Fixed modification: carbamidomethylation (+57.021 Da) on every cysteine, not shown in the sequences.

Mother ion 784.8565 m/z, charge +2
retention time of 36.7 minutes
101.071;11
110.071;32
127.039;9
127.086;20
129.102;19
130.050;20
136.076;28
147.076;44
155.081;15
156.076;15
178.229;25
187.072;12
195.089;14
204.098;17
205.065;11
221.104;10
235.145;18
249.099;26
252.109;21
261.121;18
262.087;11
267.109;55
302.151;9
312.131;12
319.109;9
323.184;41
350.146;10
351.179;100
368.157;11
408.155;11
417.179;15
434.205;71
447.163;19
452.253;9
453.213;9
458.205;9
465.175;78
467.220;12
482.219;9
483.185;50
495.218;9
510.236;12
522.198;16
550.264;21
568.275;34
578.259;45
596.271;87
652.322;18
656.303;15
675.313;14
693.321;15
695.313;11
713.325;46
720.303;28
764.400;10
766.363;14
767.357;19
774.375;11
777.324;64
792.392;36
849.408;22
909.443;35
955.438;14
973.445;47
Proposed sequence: EHTDLPVGPTGGM[Oxidation]GGQ (secure)
Modifications: oxidation on M13; Molecular formula: C64H101N19O25S; Calculated monoisotopic mass: 1567.6937 Da; Precursor mass error: +3.0 ppm; Explained intensity: 64%; Bonds covered: 13 of 15; Measured neutral mass: 1567.698 Da
Fragment matches: 596.271 b5+, 465.175 y5+, 777.324 y9+, 267.109 b2+, 483.185 b4+, 973.445 y11+, 713.325 y9-CH4SO+, 578.259 b5-H2O+, 147.076 y1+, 792.392 b7+, 909.443 y11-CH4SO+, 568.275 a5+, 110.071 imm(H), 720.303 y8+, 249.099 b2-H2O+, 849.408 b8+, 127.086 int. GP-CO, 130.050 y1-NH3+, 261.121 y3+, 204.098 y2+, 522.198 y6+, 155.081 int. GP, 656.303 y8-CH4SO+, 693.321 b6+, 955.438 y11-H2O+, 675.313 b6-H2O+, 187.072 y2-NH3+, 101.071 imm(Q), 368.157 b3+, 262.087 int. GGM[Oxidation], 774.375 b7-H2O+, 205.065 int. GM[Oxidation], 408.155 y4+, 350.146 b3-H2O+, 764.400 a7+, 319.109 int. GGM[Oxidation]G, 452.253 int. PVGPT

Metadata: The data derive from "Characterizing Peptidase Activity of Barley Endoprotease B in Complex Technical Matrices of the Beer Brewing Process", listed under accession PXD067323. The study covers Hordeum vulgare subsp. vulgare and Komagataella phaffii. Barley, malt, wort and beer extracts buffer-exchanged (10 kDa), incubated with r-HvEPB or water (42 °C, 24 h), heat-inactivated; <10 kDa peptidome permeate collected, dried; LC-MS/MS on Orbitrap Fusion Lumos. Prep note: protease digestion skipped. Instrument: Orbitrap Fusion Lumos, HCD.